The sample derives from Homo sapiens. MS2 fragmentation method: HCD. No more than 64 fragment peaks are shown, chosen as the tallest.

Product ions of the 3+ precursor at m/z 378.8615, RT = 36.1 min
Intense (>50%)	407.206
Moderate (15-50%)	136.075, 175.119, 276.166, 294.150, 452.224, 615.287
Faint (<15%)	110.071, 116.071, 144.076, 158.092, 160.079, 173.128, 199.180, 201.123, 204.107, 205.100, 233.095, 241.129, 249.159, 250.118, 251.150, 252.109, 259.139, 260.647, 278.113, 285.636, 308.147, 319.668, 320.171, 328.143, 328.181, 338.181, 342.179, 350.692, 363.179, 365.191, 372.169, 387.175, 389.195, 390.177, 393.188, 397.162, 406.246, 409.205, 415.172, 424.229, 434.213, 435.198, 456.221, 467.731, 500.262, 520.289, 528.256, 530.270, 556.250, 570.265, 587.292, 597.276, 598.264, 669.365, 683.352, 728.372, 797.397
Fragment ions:
  175.119 y1 +R
  276.166 y2 +T
  407.206 y3 +M
  204.107 y3^2
  520.289 y4 +I
  260.647 y4^2
  683.352 y5 +Y
  342.179 y5^2
  797.397 y6 +N
  467.731 y7^2 +H
  201.123 b2 +SL
  338.181 b3 +H
  452.224 b4 +N
  615.287 b5 +Y
  308.147 b5^2
  728.372 b6 +I
  158.092 y1-NH3
  259.139 y2-NH3
  389.195 y3-H2O
  390.177 y3-NH3
  320.171 b3-H2O
  434.213 b4-H2O
  435.198 b4-NH3
  597.276 b5-H2O
  598.264 b5-NH3
  173.128 a2
  424.229 a4
  587.292 a5
  205.100 int MT-CO
  233.095 int MT
  250.118 int NY-CO
  251.150 int LH
  252.109 int HN
  278.113 int NY
  365.191 int LHN
  415.172 int HNY
  528.256 int LHNY
  110.071 immonium H
  136.075 immonium Y
ID: SLHNYIMTR
ID confidence: almost certain, 99%
Other contenders: none found
PTMs: none | Monoisotopic mass: 1133.5652 Da | Bonds covered: 7 of 8 | Protein's organism: Homo sapiens | Stretches of unproven order: S1-L2